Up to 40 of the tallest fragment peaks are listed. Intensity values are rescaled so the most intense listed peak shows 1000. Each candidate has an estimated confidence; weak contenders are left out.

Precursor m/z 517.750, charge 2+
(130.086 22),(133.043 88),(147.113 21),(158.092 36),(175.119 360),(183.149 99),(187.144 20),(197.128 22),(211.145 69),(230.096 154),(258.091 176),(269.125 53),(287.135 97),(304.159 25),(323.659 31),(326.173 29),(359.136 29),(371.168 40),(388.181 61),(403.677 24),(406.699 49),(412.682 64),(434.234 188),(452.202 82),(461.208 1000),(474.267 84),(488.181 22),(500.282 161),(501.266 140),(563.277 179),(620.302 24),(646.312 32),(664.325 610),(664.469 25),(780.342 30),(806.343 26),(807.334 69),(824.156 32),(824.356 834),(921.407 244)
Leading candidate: LPC[Carbamidomethyl]TEGTTR
Confidence: 0.99
Also possible: none
Chemical formula: C41H71N13O16S
Theoretical neutral mass: 1033.4862 Da
Intensity explained: 83%
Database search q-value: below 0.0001
Taxon: Homo sapiens
Matched peaks: y(8)²⁺ 461.21; y(7) 824.36; y(6) 664.33; y(1) 175.12; y(8) 921.41; y(4) 434.23; y(5) 563.28; PC[Carbamidomethyl] internal 258.09; PC[Carbamidomethyl]-CO internal 230.10; a(2) 183.15; C(cam) immonium 133.04; y(8)-H2O²⁺ 452.20; y(7)-NH3 807.33; b(2) 211.15; y(7)²⁺ 412.68; y(1)-NH3 158.09; y(6)-H2O 646.31; y(6)-H2O²⁺ 323.66; PC[Carbamidomethyl]T internal 359.14; y(7)-H2O 806.34; y(7)-H2O²⁺ 403.68; PC[Carbamidomethyl]TE internal 488.18

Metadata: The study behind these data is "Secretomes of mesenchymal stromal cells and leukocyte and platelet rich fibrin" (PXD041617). The sample was taken from Homo sapiens. The study compares the secreted proteome of human bone marrow mesenchymal stromal cells with that of leukocyte- and platelet-rich fibrin, an established growth-factor therapy, in the context of wound healing and regeneration. Conditioned media from three donors per group were analysed by label-free quantitative proteomics, with an additional pooled sample per group. The sample: material: L-PRF conditioned medium; extract: conditioned medium, 3 kDa ultrafiltration. Protease: trypsin. MS/MS on LTQ Orbitrap Elite, fragmentation by HCD.